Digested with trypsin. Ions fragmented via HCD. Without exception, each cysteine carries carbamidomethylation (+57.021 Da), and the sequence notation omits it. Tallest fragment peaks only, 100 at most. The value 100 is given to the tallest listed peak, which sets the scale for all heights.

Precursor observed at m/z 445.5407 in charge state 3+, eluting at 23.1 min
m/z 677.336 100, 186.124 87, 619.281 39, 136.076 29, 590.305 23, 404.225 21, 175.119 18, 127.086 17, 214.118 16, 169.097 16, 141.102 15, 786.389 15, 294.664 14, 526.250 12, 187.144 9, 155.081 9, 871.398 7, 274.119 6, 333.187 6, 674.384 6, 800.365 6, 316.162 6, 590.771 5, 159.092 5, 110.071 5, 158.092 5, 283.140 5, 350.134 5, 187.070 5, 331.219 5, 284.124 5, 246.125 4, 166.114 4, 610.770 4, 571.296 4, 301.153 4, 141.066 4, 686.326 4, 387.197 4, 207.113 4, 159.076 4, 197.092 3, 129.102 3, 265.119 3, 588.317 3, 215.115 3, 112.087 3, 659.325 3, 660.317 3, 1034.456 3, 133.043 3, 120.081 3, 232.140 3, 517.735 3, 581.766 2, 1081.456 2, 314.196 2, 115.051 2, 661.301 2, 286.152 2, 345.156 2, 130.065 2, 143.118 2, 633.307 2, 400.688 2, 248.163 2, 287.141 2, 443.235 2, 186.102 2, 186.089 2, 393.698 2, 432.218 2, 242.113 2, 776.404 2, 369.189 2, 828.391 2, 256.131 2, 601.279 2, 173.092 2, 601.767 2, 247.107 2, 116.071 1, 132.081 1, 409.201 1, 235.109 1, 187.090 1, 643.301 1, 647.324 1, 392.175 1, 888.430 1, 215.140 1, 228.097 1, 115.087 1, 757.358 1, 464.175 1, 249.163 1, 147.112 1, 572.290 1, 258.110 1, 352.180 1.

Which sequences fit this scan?
PGEYANDQERR
Conf.: very strong

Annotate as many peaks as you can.
imm. R-NH3: 112.087
a2: 127.086
imm. Y: 136.076
b2: 155.081
y1-NH3: 158.092
y2++: 166.114
y1: 175.119
a3: 256.131
b3: 284.124
y4-NH3++: 286.152
y4++: 294.664
y2-NH3: 314.196
y2: 331.219
GEY internal: 350.134
y5++: 352.180
y6-NH3++: 400.688
y6++: 409.201
y3-NH3: 443.235
YAND internal: 464.175
y8-NH3++: 517.735
y8++: 526.250
y4-NH3: 571.296
y9-H2O++: 581.766
y4: 588.317
y9++: 590.771
y10-NH3++: 610.770
y10++: 619.281
y5-NH3: 686.326
y6-NH3: 800.365
y7-NH3: 871.398
y7: 888.430
y8-NH3: 1034.456

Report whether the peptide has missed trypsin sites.
Yes: after R10 (1 in all).

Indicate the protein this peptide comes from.
Mannan-binding lectin serine protease 2 (MASP2, O00187), residues 36 to 46.

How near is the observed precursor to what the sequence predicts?
Using the theoretical m/z of 445.5410, one obtains an error of -0.6 ppm.

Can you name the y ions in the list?
y1, y2, y4, y5, y6, y7, y8, y9 and y10.